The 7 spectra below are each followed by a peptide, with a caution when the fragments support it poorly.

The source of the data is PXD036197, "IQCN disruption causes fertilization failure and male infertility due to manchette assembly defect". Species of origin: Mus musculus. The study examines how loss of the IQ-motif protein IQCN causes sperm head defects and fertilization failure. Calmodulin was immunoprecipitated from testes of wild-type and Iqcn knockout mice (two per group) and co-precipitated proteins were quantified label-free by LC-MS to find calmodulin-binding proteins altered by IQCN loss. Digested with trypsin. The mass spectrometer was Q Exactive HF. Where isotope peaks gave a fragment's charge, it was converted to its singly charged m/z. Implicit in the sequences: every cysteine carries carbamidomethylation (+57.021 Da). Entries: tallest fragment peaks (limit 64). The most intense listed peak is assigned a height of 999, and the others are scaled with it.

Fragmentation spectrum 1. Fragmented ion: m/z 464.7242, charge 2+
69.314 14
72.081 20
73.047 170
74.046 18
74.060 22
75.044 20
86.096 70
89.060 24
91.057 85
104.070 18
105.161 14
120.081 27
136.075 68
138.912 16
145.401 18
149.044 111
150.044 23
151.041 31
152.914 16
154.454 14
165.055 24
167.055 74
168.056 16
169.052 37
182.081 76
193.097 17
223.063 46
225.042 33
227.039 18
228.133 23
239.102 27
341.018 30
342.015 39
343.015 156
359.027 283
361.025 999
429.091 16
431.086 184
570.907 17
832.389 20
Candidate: INFDVTGY
Assignment confidence: 30%
Measured neutral mass: 927.434 Da
Marked peaks:
182.081	y1
239.102	y2
228.133	b2
72.081	imm V
74.060	imm T
86.096	imm L/I
120.081	imm F
136.075	imm Y

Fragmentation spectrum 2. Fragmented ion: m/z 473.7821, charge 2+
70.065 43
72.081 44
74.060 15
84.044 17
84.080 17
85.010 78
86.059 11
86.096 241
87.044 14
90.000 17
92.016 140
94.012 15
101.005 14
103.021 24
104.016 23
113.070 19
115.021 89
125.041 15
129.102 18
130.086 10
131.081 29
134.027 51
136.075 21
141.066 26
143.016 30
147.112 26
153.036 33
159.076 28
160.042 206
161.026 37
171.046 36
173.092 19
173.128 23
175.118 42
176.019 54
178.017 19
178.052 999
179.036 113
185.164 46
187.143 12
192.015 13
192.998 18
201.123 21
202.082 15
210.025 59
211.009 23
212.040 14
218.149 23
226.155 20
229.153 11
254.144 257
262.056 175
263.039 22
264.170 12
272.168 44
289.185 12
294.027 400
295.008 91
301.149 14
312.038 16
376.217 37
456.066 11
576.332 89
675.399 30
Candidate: GTLVTVSAAK
Assignment confidence: 90%
Formula: C41H75N11O14 | Precursor mass error: +0.2 ppm | Measured neutral mass: 945.550 Da
Marked peaks:
147.112	y1
218.149	y2
289.185	y3
376.217	y4
576.332	y6
675.399	y7
159.076	b2
129.102	y1-H2O
130.086	y1-NH3
201.123	y2-NH3
141.066	b2-H2O
131.081	a2
72.081	imm V
74.060	imm T
84.080	imm K-NH3
86.096	imm L/I

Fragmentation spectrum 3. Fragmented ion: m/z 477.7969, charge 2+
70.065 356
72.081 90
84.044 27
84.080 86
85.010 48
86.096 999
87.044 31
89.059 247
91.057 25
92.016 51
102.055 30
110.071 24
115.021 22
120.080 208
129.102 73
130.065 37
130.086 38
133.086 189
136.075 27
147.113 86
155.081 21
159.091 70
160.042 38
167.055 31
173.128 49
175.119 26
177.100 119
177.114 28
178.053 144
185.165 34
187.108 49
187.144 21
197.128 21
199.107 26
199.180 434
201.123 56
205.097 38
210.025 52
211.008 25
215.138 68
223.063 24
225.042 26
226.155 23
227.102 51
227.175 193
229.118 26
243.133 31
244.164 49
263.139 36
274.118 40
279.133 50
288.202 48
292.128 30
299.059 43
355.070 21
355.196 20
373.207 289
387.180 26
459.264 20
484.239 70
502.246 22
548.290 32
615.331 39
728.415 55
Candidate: LLLLEPEK
Assignment confidence: 85%
Alternatives: LLLEIPEK (10%)
More than one sequence is compatible with the scan.
Formula: C45H79N9O13 | Precursor mass error: -0.5 ppm | From protein: Protamine-3 (Prm3, Q62100) | Measured neutral mass: 953.579 Da
Marked peaks, taking the likeliest candidate:
147.113	y1
373.207	y3
502.246	y4
615.331	y5
728.415	y6
227.175	b2
129.102	y1-H2O
130.086	y1-NH3
355.196	y3-H2O
484.239	y4-H2O
199.180	a2
199.107	internal-EP-CO
215.138	internal-LE-CO
227.102	internal-EP
243.133	internal-LE
70.065	imm P
84.044	imm E-H2O
84.080	imm K-NH3
86.096	imm L/I
102.055	imm E

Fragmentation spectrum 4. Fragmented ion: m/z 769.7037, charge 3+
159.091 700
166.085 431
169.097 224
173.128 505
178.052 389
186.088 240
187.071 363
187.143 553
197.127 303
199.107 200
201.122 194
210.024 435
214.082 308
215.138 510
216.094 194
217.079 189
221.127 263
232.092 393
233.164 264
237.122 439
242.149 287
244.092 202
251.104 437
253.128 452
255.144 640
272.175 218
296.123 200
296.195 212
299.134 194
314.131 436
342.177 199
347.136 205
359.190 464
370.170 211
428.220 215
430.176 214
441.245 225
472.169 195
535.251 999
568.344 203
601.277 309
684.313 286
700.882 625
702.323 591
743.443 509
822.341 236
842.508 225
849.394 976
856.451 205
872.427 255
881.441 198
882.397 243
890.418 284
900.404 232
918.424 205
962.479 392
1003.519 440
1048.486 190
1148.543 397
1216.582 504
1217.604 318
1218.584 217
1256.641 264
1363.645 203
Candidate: LTVDTDSWLQGEIFTCSVVH
Assignment confidence: 99%
Formula: C102H155N25O34S | Precursor mass error: +0.2 ppm | Measured neutral mass: 2306.089 Da
Marked peaks:
255.144	y2
441.245	y4
221.127	y4²⁺
601.277	y5
702.323	y6
849.394	y7
962.479	y8
1148.543	y10
215.138	b2
918.424	b8
1216.582	b11
684.313	y6-H2O
197.127	b2-H2O
296.195	b3-H2O
900.404	b8-H2O
187.143	a2
159.091	imm W

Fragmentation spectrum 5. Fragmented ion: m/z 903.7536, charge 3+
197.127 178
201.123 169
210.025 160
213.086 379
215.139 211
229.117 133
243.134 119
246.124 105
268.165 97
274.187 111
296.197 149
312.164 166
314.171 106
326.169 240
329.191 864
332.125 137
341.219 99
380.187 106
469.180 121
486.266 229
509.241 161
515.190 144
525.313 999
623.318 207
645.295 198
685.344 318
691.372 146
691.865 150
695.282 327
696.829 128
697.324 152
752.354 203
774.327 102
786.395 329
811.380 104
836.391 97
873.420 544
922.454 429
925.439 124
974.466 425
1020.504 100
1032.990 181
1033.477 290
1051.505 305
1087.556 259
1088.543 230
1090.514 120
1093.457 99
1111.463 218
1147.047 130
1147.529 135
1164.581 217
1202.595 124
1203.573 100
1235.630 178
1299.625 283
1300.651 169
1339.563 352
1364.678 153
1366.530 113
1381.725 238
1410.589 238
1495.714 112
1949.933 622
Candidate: SGSWNLDTLDIDAPDLTSTCPVPGR, carrying a sodium ion in place of a proton (+21.982 Da) at an undetermined site
Assignment confidence: 90%
From protein: E3 ubiquitin-protein ligase TRIM21 (Trim21, Q62191) | Measured neutral mass: 2708.239 Da
Marked peaks:
329.191	y3
525.313	y5
685.344	y6
786.395	y7
873.420	y8
1087.556	y10
1202.595	y11
1299.625	y12
1949.933	y18
1032.990	y19²⁺
645.295	b6
974.466	b9
1111.463	b10
1339.563	b12
1410.589	b13
312.164	y3-NH3
515.190	b5-NH3
1093.457	b10-H2O
197.127	internal-PV
201.123	internal-LD-CO
213.086	internal-PD
215.139	internal-TL
229.117	internal-LD
326.169	internal-PDL

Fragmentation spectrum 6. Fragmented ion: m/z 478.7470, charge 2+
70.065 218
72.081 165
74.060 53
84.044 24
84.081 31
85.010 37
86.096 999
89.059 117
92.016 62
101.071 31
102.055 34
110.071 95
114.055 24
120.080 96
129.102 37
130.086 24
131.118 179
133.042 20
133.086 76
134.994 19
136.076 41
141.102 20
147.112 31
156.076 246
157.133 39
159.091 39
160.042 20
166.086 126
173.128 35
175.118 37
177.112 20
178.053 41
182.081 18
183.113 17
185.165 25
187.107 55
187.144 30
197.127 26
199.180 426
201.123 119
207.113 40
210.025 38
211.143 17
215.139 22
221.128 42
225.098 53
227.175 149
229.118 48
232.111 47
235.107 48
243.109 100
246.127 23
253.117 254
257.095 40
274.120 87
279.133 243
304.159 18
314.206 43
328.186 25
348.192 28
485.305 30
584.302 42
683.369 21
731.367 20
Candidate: LCVLDLSH
Assignment confidence: 40%
Measured neutral mass: 955.479 Da
Marked peaks:
156.076	y1
243.109	y2
584.302	y5
683.369	y6
274.120	b2
225.098	y2-H2O
246.127	a2
328.186	internal-VLD
72.081	imm V
86.096	imm L/I
110.071	imm H
133.042	imm C(cam)

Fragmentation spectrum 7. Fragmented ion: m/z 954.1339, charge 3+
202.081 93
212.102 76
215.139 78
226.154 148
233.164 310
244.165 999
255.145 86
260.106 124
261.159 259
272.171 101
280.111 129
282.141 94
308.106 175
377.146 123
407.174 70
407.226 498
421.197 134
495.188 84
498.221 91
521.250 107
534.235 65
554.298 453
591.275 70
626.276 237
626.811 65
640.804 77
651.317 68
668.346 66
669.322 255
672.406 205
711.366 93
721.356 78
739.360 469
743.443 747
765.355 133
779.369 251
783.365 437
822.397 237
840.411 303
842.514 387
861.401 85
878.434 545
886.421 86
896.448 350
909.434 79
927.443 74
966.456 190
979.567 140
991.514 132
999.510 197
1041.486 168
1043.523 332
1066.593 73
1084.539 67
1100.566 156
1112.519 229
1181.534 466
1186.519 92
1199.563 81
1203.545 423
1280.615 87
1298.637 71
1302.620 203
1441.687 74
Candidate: QRPEQ(deam)GLEWIGRIDSANGDSKYDPK
Assignment confidence: 30%
Alternatives: QRPEQGLEWIGRIDSAN(deam)GDSKYDPK (15%)
Measured neutral mass: 2859.380 Da
Marked peaks, taking the likeliest candidate:
244.165	y2
909.434	y8
1181.534	y11
591.275	y11²⁺
226.154	y2-H2O